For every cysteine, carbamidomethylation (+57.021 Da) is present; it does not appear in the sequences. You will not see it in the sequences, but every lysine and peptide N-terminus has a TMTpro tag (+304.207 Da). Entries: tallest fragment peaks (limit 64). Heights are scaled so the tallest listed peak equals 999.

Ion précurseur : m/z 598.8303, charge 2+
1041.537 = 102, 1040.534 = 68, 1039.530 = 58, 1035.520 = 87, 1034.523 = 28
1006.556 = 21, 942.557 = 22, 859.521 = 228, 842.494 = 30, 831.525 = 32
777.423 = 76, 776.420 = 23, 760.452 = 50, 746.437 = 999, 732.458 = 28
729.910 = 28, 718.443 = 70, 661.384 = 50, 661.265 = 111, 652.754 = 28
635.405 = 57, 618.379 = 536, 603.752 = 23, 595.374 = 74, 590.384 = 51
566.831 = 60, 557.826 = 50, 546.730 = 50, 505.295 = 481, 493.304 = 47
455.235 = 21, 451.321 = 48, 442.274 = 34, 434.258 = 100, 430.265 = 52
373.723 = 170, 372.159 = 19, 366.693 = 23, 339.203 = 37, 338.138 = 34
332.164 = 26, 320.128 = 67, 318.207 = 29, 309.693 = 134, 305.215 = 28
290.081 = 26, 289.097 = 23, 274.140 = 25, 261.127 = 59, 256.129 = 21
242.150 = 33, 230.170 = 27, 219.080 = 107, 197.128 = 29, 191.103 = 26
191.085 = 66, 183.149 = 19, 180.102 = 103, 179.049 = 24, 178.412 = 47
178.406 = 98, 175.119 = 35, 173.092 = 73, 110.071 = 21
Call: EALQLM(ox)AT
Assignment confidence: near certain, 99%
Elemental formula: C45[13C]7H90N10[15N]2O17S | Calculated monoisotopic mass: 1195.6443 Da | Precursor error: +1.4 ppm | Backbone bonds with an ion: 6 of 7 | Observed mass: 1195.646 Da
Ion assignments: b4+ (746.437), b3+ (618.379), b2+ (505.295), b5+ (859.521), internal M(ox)A (219.080), b1+ (434.258), y2-H2O+ (173.092), a4+ (718.443), y3-H2O+ (320.128), internal M(ox)A-CO (191.085), parent-CH4SO++ (566.831), internal LM(ox) (261.127), a3+ (590.384), y3+ (338.138), internal LQ (242.150), a5+ (831.525), b5-NH3+ (842.494), cleaved tag (305.215), y2+ (191.103), internal LM(ox)A (332.164), y3-CH4SO+ (274.140), b6-CH4SO+ (942.557), b6+ (1006.556)

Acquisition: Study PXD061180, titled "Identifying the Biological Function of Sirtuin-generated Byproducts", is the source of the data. Sampled organism(s): Homo sapiens. The sample: strain: HCT116; material: cell lysate; extract: soluble fraction after 48-58 °C heat gradient; multiplexed treatments: water control, O-acetyl-ADP-ribose, ADP-ribose, nicotinamide, NAD, AMP (1 mM each). The proteins underwent trypsin digestion. Fragmentation was carried out by HCD, with Orbitrap Fusion Lumos as the instrument.